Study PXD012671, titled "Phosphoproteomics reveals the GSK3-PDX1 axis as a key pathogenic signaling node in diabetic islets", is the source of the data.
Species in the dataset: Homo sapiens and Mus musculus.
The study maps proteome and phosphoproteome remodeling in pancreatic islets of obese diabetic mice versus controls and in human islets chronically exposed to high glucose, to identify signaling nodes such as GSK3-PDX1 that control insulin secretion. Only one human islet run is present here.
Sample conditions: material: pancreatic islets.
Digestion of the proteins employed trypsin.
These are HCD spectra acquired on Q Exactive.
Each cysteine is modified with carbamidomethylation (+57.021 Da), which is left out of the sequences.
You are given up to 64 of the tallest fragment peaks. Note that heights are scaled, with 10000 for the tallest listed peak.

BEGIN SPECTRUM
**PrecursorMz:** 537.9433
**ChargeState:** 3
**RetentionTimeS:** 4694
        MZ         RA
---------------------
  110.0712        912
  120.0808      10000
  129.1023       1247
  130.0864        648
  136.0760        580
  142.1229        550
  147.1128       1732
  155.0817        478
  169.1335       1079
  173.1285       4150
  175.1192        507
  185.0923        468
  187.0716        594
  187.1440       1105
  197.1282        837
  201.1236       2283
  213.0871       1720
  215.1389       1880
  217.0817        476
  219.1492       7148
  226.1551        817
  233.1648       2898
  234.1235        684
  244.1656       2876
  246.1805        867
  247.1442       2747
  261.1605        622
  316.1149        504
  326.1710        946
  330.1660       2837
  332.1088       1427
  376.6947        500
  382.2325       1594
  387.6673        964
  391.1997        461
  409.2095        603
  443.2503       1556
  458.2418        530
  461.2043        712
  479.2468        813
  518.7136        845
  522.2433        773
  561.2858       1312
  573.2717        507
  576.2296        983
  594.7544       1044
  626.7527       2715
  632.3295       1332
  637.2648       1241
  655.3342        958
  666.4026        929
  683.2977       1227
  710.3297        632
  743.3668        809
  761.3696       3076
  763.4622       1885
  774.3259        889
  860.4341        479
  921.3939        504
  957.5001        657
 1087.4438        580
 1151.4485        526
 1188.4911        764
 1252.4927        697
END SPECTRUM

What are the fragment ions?
y1 +K (147.1128); y2 +V (246.1805); y5 +GEE (561.2858); y6 +A (632.3295); y7 +E (761.3696); y8 +V (860.4341); y9 +P (957.5001); y9(2+) (479.2468); b2 +TV (201.1236); b3 +E (330.1660); b4 +I (443.2503); b6 +PD (655.3342); y1-H2O (129.1023); y1-NH3 (130.0864); y7-H2O (743.3668); a2 (173.1285); internal GEE (316.1149); internal IPD (326.1710); internal PDPV (409.2095)

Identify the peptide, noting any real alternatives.
1. TVEIPDPVEAGEEVK 0.99
Likely also present: VFITDDFHDMM(ox)PK/3 at m/z 537.91, with y2 (244.1656); b2 (247.1442); y3 (391.1997); y4 (522.2433); y5 (637.2648); y6 (774.3259); y7 (921.3939); y9 (1151.4485); y10 (1252.4927)